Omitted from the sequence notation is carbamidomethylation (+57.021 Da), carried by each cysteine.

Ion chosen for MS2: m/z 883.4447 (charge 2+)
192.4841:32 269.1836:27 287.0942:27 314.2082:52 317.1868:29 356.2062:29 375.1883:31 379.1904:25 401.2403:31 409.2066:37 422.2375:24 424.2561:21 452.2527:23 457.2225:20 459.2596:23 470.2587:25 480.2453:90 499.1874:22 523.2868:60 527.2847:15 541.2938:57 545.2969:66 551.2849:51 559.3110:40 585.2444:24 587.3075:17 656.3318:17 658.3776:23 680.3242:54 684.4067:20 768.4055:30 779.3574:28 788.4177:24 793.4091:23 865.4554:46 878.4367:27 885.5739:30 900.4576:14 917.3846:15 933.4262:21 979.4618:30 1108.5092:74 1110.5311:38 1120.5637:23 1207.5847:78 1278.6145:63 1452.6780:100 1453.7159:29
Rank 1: SLISSAVEDALEAADFK
Confidence: 0.99
Could also be: n/a
Calculated mass: 1764.8782 Da; Share of listed intensity explained: 49%; Cleavages seen: 11 of 16; Precursor neutral mass: 1764.875 Da; Residues whose order the peaks leave open: S1-I3, D9-A10, D15-K17
Annotation:
- y3, 409.2066
- y4, 480.2453
- y5, 551.2849
- y6, 680.3242
- y7, 793.4091
- y9, 979.4618
- y10, 1108.5092
- y11, 1207.5847
- y12, 1278.6145
- y14, 1452.6780
- b3, 314.2082
- b4, 401.2403
- b6, 559.3110
- b7, 658.3776
- b5-H2O, 470.2587
- b6-H2O, 541.2938

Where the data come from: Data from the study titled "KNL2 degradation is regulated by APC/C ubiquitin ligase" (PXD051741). Source species: Arabidopsis thaliana. The study asks how the kinetochore protein KNL2 is degraded in Arabidopsis and tests the role of the APC/C ubiquitin ligase. Tagged KNL2 was affinity-purified from Arabidopsis suspension cells, and the co-purified proteins were identified by gel-based LC-MS/MS to find interaction partners, including ubiquitin-pathway proteins. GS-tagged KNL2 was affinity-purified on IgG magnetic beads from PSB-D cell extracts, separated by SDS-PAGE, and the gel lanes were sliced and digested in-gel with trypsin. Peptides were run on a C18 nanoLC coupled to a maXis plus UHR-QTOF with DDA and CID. Recorded for this sample: extract: IgG bead affinity purification, in-gel tryptic digest. Protease: trypsin. Instrument | maXis.